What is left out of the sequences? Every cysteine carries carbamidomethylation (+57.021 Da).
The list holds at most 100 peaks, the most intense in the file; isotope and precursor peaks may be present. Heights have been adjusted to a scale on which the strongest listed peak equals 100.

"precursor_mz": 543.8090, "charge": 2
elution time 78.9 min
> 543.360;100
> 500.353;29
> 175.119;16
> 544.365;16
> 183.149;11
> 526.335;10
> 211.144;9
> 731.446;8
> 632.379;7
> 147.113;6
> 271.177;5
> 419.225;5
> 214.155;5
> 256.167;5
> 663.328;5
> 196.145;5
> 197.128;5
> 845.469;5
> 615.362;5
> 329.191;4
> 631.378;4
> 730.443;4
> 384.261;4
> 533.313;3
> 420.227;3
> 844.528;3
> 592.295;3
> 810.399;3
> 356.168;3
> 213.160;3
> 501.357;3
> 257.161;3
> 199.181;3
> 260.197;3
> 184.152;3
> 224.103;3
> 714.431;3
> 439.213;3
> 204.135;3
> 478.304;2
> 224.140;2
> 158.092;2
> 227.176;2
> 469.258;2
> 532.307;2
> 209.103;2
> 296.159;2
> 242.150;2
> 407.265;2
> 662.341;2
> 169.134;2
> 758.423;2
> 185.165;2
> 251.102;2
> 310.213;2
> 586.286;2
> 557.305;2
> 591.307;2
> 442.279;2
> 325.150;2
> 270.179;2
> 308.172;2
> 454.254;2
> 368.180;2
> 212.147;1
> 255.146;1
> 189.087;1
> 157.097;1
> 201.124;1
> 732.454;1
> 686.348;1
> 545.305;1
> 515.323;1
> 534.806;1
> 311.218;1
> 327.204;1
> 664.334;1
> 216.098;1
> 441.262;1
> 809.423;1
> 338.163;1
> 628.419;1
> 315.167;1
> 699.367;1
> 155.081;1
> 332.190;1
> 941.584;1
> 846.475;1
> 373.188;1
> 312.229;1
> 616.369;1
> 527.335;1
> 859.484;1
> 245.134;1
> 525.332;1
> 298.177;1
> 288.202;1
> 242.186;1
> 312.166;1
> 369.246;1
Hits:
1) QLMVHAFIK - confident
Modifications: none; Formula: C51H83N13O11S; Theoretical neutral mass: 1085.6056 Da; Cleavages seen: 7 of 8; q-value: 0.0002; Protein: Dual specificity mitogen-activated protein kinase kinase 1 (MAP2K1, Q02750); Protein positions: 354-362; Taxon: Homo sapiens; Residues the ladder does not order: Q1-L2
Peaks accounted for: {"147.113": "y1", "214.155": "a2", "224.140": "b2-H2O", "242.150": "b2", "242.186": "y2-H2O", "260.197": "y2", "296.159": "b5-H2O(2+)", "308.172": "int VHA", "356.168": "b3-NH3", "373.188": "b3", "407.265": "y3", "439.213": "int MVHA", "454.254": "b4-H2O", "469.258": "int HAFI", "478.304": "y4", "534.806": "p-H2O(2+)", "591.307": "b5-H2O", "592.295": "b5-NH3", "615.362": "y5", "616.369": "y5 M+1", "662.341": "b6-H2O", "663.328": "b6-NH3", "664.334": "b6-NH3 M+1", "714.431": "y6", "809.423": "b7-H2O", "810.399": "b7-NH3", "845.469": "y7", "846.475": "y7 M+1"}

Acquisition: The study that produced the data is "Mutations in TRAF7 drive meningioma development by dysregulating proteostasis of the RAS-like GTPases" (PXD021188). Sampled organism(s): Homo sapiens. Digest: trypsin. For these measurements the instrument was Q Exactive HF.